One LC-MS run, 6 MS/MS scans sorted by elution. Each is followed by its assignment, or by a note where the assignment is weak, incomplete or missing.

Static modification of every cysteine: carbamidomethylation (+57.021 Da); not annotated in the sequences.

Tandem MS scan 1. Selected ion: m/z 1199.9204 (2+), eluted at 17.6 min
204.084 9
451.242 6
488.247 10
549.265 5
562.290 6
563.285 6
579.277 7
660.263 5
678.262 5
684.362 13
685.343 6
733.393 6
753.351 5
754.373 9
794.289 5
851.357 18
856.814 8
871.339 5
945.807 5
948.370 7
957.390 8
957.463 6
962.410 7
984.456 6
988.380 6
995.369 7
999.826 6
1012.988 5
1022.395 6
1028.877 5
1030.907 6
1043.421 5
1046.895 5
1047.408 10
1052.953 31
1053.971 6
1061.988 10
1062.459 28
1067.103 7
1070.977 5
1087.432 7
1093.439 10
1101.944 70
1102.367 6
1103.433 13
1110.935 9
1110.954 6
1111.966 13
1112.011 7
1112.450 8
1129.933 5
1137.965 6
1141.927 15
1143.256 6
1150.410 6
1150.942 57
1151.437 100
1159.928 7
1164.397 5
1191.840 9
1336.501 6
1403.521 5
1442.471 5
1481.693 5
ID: HAQRS[Phospho]PEAS[Phospho]QT[Phospho]DS[Phospho]PVESPR
Estimated probability: 75%
Neutral mass: 2397.826 Da
Peaks accounted for: y4+ 488.247 | b5-H3PO4+ 562.290 | b5+ 660.263 | y6+ 684.362 | y7+ 851.357 | y8-H2O+ 948.370 | b8+ 957.390 | y17-H3PO4++ 1046.895 | precursor-H3PO4++ 1150.942 | precursor-H3PO4++ M+1 1151.437 | y11+ 1442.471

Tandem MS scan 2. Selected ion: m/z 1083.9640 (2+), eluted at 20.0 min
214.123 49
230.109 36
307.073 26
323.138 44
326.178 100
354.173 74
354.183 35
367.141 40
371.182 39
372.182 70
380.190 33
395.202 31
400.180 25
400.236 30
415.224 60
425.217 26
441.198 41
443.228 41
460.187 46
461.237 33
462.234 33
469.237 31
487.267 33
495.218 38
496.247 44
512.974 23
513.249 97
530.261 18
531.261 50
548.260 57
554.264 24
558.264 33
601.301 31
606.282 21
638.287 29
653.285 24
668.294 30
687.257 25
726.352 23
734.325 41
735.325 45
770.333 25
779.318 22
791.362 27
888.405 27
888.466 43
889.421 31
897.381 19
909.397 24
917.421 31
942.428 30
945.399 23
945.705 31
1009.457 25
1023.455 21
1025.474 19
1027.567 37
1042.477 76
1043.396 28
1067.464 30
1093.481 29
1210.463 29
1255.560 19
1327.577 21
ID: AAASAAAASAASGS[Phospho]PGPGEGSAGGEK
Estimated probability: 65%
Other possibilities: AAASAAAASAAS[Phospho]GSPGPGEGSAGGEK, 15%; AAASAAAAS[Phospho]AASGSPGPGEGSAGGEK, 5%
The peaks do not settle the modification site.
Neutral mass: 2165.913 Da
Peaks accounted for (first sequence): b5-H2O+ 354.173 | b5+ 372.182 | b6-H2O+ 425.217 | b6+ 443.228 | y5+ 461.237 | int(PGPGEG) 495.218 | b7-H2O+ 496.247 | y6-H2O+ 530.261 | y6+ 548.260 | y8+ 734.325 | y9+ 791.362 | y10+ 888.405 | y12+ 1042.477 | y15-H3PO4+ 1255.560

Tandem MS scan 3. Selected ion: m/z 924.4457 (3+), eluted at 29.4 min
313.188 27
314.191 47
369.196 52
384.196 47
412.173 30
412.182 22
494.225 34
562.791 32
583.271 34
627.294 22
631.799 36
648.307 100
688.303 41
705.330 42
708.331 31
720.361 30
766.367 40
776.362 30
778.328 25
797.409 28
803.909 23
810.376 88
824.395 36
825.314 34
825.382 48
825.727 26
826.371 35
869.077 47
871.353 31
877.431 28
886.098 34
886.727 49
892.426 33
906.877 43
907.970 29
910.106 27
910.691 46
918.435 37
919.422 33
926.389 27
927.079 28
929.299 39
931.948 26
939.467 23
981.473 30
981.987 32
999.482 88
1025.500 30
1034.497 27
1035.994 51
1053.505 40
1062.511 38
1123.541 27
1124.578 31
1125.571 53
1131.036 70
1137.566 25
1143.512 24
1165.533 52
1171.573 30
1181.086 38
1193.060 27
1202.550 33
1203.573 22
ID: PAENVHGAGGGAFPASQTPSKPASADGHR
Estimated probability: 90%
Modifications: none | Calculated mass: 2770.3172 Da | Precursor mass error: -0.7 ppm | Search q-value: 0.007 | Neutral mass: 2770.315 Da
Peaks accounted for: int(PSK) 313.188 | y3+ 369.196 | b4+ 412.182 | b5-NH3+ 494.225 | b13++ 583.271 | b14++ 631.799 | b6+ 648.307 | b7-NH3+ 688.303 | b7+ 705.330 | b8+ 776.362 | y16++ 803.909 | y8+ 810.376 | b18++ 825.382 | y17++ 877.431 | precursor-H2O+++ 918.435 | b21++ 981.473 | y10+ 1025.500 | y23-H2O++ 1053.505 | y23++ 1062.511 | y24++ 1131.036 | b13+ 1165.533 | y25-H2O++ 1171.573 | b26-H2O++ 1193.060

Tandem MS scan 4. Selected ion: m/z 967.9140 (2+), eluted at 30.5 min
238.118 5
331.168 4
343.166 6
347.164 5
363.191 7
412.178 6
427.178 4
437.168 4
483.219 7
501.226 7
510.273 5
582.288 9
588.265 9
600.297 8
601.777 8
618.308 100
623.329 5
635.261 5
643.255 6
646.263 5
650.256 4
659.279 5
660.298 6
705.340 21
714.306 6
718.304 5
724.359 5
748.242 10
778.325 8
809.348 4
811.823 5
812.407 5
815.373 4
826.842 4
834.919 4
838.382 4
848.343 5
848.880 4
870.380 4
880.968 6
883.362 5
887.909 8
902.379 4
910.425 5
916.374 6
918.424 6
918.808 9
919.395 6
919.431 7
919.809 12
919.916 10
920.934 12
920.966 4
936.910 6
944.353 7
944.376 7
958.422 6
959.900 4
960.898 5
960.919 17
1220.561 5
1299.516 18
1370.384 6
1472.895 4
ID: SMAHS[Phospho]PGPVSQASPGTSSAV
Estimated probability: 75%
Neutral mass: 1933.813 Da
Peaks accounted for: y4+ 363.191 | b4+ 427.178 | y7-H2O+ 600.297 | y7+ 618.308 | b13-H2O++ 650.256 | b13++ 659.279 | y8+ 705.340 | b7+ 748.242 | b16-NH3++ 778.325 | a9+ 916.374 | b9+ 944.376 | b13-H2O+ 1299.516

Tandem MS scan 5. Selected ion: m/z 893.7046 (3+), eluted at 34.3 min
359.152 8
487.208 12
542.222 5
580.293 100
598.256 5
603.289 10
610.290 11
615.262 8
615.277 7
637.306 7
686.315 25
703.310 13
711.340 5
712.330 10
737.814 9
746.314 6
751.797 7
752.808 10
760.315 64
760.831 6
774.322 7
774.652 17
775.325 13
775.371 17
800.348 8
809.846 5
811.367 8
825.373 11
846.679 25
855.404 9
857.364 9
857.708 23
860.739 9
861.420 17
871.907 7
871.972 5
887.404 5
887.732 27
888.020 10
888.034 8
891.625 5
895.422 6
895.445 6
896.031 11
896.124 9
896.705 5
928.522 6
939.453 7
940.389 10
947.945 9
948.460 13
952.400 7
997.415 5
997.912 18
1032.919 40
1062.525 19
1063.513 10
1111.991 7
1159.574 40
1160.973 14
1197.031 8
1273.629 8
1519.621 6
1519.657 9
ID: AASEQQADTSGGDS[Phospho]PKDESKPPFSY
Estimated probability: 30%
Other possibilities: AASEQQADTSGGDSPKDES[Phospho]KPPFSY, 20%
The peaks do not settle the modification site.
Neutral mass: 2678.092 Da
Peaks accounted for (first sequence): b4+ 359.152 | b5+ 487.208 | b6-NH3+ 598.256 | y5+ 610.290 | b6+ 615.277 | b7+ 686.315 | precursor-NH3+++ 888.034 | y18++ 997.415 | y19++ 1032.919 | y21-H3PO4++ 1111.991 | y21++ 1160.973

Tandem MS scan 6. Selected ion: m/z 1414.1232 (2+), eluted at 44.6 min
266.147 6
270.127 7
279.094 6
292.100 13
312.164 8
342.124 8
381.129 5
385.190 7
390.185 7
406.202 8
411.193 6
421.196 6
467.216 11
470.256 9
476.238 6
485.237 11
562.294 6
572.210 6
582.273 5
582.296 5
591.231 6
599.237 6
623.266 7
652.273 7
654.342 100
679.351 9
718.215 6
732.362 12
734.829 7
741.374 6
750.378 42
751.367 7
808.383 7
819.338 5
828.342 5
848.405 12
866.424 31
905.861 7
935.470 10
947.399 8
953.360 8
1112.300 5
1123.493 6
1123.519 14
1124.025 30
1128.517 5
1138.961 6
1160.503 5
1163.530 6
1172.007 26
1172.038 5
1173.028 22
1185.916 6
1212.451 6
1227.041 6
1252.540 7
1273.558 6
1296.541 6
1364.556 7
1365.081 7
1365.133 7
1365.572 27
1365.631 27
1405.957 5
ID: TPGTGAPPAPGDFSGEGS[Phospho]QGLPDPSPEPK
Estimated probability: 65%
Other possibilities: TPGTGAPPAPGDFS[Phospho]GEGSQGLPDPSPEPK, 20%
The peaks do not settle the modification site.
Neutral mass: 2826.232 Da
Peaks accounted for (first sequence): b6-H2O+ 467.216 | y4+ 470.256 | b6+ 485.237 | b7+ 582.296 | int(PDPSPE) 623.266 | y6+ 654.342 | b8+ 679.351 | b9-H2O+ 732.362 | b9+ 750.378 | y7-H2O+ 751.367 | y8-H2O+ 848.405 | y8+ 866.424 | y22++ 1123.493 | y23++ 1172.007 | y25-H2O++ 1227.041 | precursor-H3PO4++ 1365.133

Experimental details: The origin of the sample is Homo sapiens. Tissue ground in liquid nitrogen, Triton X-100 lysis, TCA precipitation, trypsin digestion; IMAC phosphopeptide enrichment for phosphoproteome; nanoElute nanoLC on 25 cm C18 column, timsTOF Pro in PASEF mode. Proteins were proteolysed with trypsin.